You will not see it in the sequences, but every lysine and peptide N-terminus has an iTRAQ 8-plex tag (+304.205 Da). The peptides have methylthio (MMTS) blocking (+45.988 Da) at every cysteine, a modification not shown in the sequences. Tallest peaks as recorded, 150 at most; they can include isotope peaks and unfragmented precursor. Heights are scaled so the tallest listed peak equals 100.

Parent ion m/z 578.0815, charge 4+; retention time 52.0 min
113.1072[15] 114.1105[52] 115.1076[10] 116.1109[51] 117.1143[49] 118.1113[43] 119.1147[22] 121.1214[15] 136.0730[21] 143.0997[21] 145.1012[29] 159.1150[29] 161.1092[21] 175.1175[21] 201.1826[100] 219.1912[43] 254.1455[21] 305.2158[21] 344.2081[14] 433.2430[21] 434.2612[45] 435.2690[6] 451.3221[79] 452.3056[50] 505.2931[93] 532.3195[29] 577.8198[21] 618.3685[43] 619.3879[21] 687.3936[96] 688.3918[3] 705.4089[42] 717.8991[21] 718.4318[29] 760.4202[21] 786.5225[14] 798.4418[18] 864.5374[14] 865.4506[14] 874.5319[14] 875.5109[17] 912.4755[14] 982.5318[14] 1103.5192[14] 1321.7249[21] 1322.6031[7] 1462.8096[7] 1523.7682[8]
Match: EALSVALEEAQAWRK
Est. probability: 0.99
PTMs: only the fixed ones; Theoretical neutral mass: 2308.3001 Da; Error: -1.4 ppm; Matched intensity: 55%; Protein: Growth factor receptor-bound protein 7 (GRB7, Q14451); Position in protein: 390-404; Taxon: Homo sapiens
Ion assignments:
* 113.1072 = reporter
* 114.1105 = reporter
* 115.1076 = reporter
* 116.1109 = reporter
* 117.1143 = reporter
* 118.1113 = reporter
* 119.1147 = reporter
* 121.1214 = reporter
* 434.2612 = b1
* 435.2690 = b1 13C
* 451.3221 = y1
* 505.2931 = b2
* 532.3195 = y6^2+
* 618.3685 = b3
* 687.3936 = b4-H2O
* 688.3918 = b4-H2O 13C
* 705.4089 = b4
* 717.8991 = y9^2+
* 864.5374 = y4
* 875.5109 = b6
* 1321.7249 = y8

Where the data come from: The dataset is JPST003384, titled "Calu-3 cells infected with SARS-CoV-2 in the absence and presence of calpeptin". Species sampled: Homo sapiens. Enzyme used for proteolysis: trypsin. The spectra were recorded on TripleTOF 5600.